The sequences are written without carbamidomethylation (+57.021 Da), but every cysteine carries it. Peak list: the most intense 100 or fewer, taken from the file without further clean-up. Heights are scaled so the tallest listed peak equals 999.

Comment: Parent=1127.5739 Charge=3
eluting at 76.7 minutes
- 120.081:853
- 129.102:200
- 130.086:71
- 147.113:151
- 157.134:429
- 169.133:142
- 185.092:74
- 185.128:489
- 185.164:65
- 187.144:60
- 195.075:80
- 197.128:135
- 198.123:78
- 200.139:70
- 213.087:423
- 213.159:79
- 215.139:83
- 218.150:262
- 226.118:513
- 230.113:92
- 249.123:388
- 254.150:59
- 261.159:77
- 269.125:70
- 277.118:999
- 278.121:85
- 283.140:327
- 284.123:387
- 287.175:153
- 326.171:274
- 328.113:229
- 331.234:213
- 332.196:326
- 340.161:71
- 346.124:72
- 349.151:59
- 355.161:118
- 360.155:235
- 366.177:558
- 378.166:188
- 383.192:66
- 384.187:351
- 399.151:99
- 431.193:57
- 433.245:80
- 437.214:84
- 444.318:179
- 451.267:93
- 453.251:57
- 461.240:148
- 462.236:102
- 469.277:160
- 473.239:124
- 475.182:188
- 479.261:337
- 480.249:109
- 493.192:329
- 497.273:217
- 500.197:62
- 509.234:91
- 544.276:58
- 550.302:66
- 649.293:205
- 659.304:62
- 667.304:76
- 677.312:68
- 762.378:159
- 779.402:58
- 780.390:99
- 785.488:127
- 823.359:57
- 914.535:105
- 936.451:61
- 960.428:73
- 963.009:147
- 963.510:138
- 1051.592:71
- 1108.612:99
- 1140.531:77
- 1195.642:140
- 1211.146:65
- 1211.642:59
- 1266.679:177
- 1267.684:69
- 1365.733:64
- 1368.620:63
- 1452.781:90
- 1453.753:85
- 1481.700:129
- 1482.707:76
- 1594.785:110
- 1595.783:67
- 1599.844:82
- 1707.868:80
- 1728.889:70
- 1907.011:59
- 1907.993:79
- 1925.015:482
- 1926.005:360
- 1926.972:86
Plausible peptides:
1) AIFETDPDAPQGTIPVEFSVASGHEGNGIIIAK (prob. 0.99)
Elemental formula: C151H234N38O50
Calculated monoisotopic mass: 3379.6936 Da
Intensity explained: 55%
Bond coverage: 19 of 32
Protein match: Lipoprotein (TDE_0139, Q73RF0)
Location: 525-557
Residues whose order the peaks leave open: A1-I2, T5-D6, P7-A9, P10-I14, P15-V16, S19-V20, G26-I29
Fragment annotation: 120.081 immonium F | 185.128 b2 | 1925.015 y19 | 157.134 a2 | 284.123 int PDA | 1926.005 y19 isotope | 384.187 int PQGT | 493.192 int FETD | 283.140 int PQG | 332.196 b3 | 326.171 int PVE | 218.150 y2 | 360.155 int FET-H2O | 328.113 int DPD | 497.273 int PQGTI | 331.234 y3 | 129.102 y1-H2O | 378.166 int FET | 444.318 y4 | 1266.679 y13 | 147.113 y1 | 461.240 b4 | 963.009 y19++ | 1195.642 y12 | 963.510 y19++ isotope | 785.488 y8 | 473.239 int PVEF | 914.535 y9 | 1108.612 y11 | 399.151 int DPDA | 509.234 int PDAPQ | 1452.781 y15 | 1599.844 y16 | 433.245 a4 | 1907.993 y19-NH3 | 960.428 b9 | 346.124 int ETD | 1051.592 y10 | 130.086 y1-NH3 | 1728.889 y17 | 200.139 y2-H2O | 1267.684 y13 isotope | 677.312 b6 | 1211.146 y24++ | 659.304 b6-H2O | 1211.642 y24++ isotope | 1907.011 y19-H2O | 544.276 b5-H2O

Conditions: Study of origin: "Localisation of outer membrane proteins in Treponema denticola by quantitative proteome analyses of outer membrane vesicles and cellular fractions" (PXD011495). The specimen is from Treponema denticola ATCC 35405. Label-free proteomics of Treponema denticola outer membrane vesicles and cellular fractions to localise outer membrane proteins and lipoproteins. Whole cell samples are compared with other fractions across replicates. Recorded for this sample: strain: ATCC 35405. Proteins were cut into peptides with trypsin. Run on Q Exactive.